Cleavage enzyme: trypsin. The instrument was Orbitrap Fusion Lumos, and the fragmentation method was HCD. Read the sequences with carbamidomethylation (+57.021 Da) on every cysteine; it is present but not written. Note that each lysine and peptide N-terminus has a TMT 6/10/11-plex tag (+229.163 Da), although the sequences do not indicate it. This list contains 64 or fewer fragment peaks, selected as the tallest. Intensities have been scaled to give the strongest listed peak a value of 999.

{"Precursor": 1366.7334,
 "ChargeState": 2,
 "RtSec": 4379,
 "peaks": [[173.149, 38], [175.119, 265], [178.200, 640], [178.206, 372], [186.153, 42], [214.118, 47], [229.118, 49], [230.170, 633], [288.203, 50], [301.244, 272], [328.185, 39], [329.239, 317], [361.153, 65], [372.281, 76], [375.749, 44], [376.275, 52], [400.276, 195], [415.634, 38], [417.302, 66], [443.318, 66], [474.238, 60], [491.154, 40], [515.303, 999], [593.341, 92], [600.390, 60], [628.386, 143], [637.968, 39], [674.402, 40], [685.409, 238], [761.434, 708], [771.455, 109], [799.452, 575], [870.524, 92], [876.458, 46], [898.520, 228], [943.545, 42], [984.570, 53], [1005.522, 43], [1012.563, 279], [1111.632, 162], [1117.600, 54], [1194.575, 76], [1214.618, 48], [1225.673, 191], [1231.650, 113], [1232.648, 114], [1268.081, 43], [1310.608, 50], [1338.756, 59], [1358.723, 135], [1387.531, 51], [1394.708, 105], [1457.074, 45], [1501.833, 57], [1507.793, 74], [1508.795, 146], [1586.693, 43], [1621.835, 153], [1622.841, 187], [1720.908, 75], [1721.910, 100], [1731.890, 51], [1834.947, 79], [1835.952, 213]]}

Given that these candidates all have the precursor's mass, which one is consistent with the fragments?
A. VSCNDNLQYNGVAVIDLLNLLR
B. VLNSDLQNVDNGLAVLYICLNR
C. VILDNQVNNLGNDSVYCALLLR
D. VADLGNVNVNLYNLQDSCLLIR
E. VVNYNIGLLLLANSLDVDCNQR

Choose D, VADLGNVNVNLYNLQDSCLLIR.

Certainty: confident, 99%
Peak annotations: y1 (175.119), int(NV) (214.118), int(DL) (229.118), cleaved tag (230.170), y2 (288.203), a1 (301.244), b1 (329.239), int(SCL) (361.153), a2 (372.281), b2 (400.276), int(SCLL) (474.238), int(QDSC) (491.154), b3 (515.303), a4 (600.390), b4 (628.386), y5 (674.402), b5 (685.409), y6 (761.434), a6 (771.455), b6 (799.452), a7 (870.524), y7 (876.458), b7 (898.520), a8 (984.570), b8 (1012.563), b9 (1111.632), y9 (1117.600), y10-17 (1214.618), b10 (1225.673), y10 (1231.650), y10 13C (1232.648), b11 (1338.756), y11 (1394.708), b12 (1501.833), y12 (1507.793), y13 (1621.835), y13 13C (1622.841), y14 (1720.908), y14 13C (1721.910), y15 (1834.947)